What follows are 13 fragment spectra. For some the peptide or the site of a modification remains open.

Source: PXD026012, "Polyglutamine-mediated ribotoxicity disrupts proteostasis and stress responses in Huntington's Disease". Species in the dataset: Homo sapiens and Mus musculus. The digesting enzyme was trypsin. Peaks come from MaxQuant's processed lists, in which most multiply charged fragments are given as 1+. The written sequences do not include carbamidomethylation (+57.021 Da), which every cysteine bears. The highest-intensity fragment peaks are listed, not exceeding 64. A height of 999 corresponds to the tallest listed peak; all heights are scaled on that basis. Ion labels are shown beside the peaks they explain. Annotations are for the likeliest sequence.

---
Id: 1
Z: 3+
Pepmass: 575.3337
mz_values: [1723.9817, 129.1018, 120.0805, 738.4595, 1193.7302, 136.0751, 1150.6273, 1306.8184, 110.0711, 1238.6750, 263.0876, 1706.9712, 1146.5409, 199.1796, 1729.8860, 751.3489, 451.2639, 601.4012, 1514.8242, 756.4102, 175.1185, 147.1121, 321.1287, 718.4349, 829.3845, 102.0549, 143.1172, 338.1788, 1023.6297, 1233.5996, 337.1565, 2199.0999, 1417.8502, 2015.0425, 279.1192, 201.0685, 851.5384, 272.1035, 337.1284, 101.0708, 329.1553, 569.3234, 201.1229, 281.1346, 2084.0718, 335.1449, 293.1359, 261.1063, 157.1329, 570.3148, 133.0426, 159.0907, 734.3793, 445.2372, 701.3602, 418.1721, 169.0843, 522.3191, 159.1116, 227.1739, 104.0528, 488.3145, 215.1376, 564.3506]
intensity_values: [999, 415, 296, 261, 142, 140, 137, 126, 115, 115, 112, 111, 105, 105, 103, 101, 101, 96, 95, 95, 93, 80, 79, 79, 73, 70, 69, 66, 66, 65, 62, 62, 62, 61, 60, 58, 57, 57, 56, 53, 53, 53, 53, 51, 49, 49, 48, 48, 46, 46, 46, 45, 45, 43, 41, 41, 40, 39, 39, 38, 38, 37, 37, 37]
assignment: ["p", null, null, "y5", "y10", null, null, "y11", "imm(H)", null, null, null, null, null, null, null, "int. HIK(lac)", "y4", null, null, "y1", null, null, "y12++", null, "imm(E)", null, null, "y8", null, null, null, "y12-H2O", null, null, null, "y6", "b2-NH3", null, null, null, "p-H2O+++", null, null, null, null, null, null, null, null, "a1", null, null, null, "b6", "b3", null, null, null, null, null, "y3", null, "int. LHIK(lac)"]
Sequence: CKELGITALHIK(lac)LR
Est. probability: 70%

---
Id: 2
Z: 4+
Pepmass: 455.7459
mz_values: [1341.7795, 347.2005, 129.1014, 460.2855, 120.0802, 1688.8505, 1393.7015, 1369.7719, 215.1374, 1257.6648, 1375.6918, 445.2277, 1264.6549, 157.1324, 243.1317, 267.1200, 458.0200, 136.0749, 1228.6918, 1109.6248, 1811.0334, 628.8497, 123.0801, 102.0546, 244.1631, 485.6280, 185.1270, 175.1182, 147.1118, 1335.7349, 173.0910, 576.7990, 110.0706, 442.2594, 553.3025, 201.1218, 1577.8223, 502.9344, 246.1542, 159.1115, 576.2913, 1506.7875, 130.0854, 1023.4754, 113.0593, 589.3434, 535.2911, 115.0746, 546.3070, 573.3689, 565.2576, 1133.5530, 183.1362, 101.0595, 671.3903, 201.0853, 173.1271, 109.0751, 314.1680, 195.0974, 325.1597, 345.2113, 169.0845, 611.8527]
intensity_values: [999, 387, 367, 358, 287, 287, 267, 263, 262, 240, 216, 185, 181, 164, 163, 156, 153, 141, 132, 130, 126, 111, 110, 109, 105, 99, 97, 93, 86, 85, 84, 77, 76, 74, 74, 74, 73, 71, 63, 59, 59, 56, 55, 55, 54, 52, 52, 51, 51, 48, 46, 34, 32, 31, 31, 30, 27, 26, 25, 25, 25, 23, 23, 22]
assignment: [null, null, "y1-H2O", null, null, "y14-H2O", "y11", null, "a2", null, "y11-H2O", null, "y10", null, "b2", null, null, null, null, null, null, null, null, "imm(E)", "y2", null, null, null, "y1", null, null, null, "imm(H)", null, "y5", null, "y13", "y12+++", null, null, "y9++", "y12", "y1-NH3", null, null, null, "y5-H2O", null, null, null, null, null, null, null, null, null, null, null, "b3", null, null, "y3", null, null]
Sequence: LEALELK(cr)ECLAHTPK
Est. probability: 35%

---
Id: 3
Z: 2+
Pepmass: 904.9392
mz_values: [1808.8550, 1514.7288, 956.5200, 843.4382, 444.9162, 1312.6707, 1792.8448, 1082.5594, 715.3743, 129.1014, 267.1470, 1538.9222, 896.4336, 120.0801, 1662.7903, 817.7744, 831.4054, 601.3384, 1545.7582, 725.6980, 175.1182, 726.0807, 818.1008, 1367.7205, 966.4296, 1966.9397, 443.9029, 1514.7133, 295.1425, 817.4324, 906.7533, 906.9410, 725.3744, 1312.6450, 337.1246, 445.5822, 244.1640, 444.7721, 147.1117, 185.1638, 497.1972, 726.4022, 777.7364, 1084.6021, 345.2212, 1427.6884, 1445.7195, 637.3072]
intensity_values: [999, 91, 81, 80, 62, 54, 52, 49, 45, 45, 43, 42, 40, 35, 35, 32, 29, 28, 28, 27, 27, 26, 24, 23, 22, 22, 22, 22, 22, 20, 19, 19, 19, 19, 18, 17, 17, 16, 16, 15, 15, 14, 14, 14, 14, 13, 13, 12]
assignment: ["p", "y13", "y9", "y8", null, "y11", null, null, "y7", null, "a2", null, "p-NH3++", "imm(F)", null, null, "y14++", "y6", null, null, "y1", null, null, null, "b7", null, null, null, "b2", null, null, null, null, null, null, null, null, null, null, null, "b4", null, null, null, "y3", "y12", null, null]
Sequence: FFSDCK(cr)IQNGAQGIR
Est. probability: 90%

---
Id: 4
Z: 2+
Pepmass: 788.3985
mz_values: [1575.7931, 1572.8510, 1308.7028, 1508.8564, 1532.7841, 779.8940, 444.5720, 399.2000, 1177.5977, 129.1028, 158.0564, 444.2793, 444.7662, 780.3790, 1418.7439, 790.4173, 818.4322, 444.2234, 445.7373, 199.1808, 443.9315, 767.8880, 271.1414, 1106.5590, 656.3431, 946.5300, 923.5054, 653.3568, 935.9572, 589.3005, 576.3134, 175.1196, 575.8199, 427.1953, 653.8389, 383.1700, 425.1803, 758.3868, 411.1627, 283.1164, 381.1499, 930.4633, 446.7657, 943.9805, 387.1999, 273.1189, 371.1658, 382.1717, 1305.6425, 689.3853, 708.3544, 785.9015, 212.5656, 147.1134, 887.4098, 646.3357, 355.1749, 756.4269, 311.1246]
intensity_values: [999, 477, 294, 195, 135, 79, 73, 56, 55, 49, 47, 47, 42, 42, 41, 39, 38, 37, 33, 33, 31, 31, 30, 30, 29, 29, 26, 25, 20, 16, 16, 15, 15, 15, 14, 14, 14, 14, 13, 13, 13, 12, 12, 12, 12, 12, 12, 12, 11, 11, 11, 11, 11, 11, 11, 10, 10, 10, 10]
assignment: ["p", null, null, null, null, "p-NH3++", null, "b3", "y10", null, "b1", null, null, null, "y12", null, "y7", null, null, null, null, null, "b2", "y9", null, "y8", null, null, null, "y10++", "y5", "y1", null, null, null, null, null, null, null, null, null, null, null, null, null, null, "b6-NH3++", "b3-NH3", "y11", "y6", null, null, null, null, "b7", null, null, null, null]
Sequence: (carb)-NIQACKELAQTTR
Est. probability: 40%

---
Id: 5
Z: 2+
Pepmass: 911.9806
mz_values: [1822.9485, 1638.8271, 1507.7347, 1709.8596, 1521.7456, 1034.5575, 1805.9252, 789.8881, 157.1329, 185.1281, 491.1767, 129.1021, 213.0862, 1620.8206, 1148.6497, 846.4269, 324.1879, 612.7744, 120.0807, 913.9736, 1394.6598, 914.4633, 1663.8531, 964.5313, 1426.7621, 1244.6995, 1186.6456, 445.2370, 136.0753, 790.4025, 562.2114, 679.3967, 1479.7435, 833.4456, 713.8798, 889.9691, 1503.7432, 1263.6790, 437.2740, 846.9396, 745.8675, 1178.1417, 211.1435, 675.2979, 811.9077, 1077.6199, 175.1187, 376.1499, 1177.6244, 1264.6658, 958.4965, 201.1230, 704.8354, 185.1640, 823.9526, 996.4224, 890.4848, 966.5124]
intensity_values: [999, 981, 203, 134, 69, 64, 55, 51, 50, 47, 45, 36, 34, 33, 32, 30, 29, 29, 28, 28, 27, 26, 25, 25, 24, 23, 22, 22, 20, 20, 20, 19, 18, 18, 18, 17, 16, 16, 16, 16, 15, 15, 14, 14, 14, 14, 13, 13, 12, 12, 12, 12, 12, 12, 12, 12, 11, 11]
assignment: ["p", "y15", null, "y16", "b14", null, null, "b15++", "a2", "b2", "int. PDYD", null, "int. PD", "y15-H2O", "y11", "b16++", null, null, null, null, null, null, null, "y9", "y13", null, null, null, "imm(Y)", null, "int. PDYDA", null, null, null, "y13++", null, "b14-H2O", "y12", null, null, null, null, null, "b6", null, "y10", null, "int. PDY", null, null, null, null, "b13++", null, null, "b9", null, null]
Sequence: LAPDYDALDVANKIGII + a sodium ion in place of a proton (+21.982 Da) (site open)
Est. probability: 90%

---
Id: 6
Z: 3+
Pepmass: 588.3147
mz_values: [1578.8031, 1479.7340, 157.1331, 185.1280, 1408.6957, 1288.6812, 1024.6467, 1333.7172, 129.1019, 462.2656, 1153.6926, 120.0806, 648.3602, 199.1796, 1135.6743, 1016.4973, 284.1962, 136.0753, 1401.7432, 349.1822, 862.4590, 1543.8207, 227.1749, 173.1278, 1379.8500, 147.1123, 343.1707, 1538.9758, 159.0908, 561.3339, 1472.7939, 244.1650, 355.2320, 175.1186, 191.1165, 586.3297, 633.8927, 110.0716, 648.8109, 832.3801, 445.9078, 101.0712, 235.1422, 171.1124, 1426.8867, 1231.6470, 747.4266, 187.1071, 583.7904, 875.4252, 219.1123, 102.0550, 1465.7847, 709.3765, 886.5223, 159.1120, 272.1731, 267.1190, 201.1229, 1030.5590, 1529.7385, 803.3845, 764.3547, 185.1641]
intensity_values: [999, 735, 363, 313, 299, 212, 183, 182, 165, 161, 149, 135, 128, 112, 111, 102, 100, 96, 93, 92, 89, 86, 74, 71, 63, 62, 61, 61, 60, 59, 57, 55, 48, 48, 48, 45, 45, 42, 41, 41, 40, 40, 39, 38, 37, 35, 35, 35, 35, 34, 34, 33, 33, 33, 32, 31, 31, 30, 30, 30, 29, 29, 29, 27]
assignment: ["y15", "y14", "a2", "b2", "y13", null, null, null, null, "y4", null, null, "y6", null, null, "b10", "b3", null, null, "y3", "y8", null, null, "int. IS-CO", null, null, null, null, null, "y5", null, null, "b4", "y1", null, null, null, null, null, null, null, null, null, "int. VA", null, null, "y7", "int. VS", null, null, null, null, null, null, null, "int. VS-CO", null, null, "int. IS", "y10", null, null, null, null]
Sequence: AIVAIENPADVSVISSR, carrying a sodium ion in place of a proton (+21.982 Da) at an undetermined site
Est. probability: 90%

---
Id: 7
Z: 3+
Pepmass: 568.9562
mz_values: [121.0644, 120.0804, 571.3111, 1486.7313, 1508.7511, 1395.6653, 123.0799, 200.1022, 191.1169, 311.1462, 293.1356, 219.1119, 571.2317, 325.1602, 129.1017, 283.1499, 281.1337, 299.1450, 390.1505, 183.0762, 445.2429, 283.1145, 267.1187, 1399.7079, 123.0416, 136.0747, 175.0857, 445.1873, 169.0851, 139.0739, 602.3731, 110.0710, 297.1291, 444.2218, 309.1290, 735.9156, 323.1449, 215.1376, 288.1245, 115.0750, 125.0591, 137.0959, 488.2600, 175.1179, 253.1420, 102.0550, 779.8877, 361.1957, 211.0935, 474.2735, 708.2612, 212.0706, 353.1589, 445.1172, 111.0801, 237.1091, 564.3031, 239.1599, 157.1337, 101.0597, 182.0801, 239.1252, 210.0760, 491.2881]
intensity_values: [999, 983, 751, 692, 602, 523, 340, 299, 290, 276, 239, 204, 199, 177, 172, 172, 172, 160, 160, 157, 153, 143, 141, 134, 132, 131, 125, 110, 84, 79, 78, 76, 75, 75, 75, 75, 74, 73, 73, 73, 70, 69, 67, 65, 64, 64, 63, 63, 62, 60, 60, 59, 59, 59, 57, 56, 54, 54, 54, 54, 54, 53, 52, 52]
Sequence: no peptide assigned

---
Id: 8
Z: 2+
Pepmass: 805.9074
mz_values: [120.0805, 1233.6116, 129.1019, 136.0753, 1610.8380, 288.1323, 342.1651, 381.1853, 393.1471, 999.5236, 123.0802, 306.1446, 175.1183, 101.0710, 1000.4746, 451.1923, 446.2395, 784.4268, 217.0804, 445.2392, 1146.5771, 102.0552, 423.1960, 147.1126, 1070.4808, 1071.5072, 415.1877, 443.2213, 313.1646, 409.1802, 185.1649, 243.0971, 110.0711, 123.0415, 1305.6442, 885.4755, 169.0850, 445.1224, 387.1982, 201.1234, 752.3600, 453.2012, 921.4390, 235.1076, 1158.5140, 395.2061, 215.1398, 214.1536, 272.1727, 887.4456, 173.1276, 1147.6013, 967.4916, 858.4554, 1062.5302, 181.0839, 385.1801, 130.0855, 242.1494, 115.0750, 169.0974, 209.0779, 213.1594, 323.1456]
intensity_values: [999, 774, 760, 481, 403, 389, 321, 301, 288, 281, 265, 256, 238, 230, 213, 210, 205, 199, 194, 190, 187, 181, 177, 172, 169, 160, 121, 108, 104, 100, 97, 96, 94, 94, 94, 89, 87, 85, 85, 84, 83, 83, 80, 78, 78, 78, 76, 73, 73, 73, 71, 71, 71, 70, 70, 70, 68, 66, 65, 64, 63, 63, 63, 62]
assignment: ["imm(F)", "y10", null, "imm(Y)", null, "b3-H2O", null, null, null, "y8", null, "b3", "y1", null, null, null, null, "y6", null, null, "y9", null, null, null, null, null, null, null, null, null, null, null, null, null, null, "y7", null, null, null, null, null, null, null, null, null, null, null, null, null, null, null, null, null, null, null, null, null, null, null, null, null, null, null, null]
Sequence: ASFASFNTYALYVR at M+1
Est. probability: 99%

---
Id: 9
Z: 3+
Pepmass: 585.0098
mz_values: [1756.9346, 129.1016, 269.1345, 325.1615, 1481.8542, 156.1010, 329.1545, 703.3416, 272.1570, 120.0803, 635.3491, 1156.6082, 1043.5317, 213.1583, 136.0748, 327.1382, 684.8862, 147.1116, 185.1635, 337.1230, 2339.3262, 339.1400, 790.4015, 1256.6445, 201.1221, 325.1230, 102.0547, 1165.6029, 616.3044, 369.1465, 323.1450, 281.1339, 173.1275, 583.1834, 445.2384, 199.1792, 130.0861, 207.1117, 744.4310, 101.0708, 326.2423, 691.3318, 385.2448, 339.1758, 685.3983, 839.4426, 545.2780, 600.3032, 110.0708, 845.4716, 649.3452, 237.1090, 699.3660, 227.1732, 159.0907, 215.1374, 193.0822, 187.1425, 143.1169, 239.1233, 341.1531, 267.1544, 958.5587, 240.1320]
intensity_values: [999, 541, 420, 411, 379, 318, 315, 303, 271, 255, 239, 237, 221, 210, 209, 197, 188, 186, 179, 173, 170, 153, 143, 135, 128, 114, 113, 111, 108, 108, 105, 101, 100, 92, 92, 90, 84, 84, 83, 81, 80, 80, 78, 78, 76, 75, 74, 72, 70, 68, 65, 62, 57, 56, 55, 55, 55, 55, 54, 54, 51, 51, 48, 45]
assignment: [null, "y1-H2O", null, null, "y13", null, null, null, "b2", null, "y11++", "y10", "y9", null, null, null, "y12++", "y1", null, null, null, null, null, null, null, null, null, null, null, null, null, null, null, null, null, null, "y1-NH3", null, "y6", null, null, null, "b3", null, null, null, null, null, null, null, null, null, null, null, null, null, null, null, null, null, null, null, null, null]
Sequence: AK(lac)LVILANNCPALRK
Est. probability: 75%

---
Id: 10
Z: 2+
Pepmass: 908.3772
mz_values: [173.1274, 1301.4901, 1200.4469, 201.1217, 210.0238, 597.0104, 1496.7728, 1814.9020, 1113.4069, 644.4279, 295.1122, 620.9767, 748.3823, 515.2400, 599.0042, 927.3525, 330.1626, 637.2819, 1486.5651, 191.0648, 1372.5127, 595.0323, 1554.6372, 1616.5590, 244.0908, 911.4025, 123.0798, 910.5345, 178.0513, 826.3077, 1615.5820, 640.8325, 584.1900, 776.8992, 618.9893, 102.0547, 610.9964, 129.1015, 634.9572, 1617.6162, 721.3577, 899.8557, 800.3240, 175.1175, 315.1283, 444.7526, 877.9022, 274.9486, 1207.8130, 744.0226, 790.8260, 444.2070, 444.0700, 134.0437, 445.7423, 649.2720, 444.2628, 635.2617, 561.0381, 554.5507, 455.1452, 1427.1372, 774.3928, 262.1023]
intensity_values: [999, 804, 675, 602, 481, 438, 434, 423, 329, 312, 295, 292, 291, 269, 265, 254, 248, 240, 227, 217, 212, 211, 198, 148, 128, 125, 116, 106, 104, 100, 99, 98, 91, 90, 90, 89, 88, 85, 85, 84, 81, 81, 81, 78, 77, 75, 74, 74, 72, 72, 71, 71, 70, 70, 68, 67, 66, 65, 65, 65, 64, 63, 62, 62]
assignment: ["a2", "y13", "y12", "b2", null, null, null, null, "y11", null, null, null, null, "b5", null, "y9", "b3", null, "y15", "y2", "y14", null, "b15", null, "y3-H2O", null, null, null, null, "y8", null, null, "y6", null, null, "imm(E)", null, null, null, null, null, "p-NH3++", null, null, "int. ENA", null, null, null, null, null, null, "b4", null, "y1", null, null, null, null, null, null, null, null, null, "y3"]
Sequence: TVENATSGETLEENGAGD with a sodium ion in place of a proton (+21.982 Da) (unlocalised)
Est. probability: 90%

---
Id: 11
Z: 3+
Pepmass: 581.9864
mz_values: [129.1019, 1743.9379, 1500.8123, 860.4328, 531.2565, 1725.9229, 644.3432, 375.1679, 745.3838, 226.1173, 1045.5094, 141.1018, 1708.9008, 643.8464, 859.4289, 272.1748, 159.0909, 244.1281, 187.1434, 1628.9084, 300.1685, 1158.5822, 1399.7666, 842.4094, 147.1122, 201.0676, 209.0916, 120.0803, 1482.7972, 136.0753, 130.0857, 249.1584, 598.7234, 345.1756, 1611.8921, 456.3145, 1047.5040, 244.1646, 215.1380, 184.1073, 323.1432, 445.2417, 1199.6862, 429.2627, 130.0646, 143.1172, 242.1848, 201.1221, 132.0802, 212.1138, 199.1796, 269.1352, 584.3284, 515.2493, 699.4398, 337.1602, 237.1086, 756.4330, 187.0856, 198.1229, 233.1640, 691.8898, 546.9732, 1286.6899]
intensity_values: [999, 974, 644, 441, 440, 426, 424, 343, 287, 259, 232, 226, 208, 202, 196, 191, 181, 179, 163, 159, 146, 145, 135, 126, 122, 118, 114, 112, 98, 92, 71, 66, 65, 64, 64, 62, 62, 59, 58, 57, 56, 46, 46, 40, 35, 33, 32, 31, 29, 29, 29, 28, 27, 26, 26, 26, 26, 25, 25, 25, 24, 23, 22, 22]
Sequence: not identified

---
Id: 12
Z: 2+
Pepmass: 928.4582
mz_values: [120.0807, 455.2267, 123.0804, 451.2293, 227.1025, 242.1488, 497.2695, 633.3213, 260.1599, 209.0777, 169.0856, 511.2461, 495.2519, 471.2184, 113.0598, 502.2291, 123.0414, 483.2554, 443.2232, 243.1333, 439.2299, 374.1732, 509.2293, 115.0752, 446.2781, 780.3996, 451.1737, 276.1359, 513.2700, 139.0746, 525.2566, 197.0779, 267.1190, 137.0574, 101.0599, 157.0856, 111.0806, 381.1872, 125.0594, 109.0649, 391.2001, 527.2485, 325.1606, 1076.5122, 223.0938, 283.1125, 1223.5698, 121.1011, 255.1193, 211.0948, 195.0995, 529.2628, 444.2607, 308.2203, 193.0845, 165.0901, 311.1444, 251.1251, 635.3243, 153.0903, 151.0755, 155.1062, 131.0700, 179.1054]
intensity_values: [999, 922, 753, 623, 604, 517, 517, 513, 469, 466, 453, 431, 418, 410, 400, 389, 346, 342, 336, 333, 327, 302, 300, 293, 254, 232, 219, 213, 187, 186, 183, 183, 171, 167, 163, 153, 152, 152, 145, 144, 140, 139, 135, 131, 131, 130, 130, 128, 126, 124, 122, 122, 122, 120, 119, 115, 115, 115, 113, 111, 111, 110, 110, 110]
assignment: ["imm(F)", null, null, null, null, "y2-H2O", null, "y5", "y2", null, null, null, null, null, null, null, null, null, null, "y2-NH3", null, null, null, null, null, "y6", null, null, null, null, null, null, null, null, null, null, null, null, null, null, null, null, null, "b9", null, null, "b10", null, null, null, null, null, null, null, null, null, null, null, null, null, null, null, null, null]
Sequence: LTGK(lac)DVNFEFPEFQL
Est. probability: 40%

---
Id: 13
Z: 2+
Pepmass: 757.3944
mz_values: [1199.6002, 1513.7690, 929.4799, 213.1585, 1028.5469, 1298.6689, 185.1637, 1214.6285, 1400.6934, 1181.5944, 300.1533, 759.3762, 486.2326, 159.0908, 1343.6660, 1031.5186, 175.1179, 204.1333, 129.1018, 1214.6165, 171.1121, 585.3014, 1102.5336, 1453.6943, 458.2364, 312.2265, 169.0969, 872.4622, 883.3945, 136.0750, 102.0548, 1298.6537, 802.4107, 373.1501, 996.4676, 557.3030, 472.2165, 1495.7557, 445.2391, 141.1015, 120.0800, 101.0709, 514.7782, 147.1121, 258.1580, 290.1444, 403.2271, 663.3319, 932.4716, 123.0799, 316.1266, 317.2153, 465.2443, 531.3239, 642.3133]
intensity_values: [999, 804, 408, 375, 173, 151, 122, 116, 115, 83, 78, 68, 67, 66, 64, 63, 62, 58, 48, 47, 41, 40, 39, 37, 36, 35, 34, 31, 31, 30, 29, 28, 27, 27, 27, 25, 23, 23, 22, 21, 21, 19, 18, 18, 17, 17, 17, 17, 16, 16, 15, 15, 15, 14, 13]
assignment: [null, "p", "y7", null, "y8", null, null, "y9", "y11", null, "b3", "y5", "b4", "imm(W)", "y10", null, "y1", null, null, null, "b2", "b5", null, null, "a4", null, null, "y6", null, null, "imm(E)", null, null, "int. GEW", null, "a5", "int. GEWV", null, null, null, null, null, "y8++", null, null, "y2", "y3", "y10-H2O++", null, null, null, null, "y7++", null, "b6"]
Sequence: LGEWVGLCK(cr)IDR
Est. probability: 90%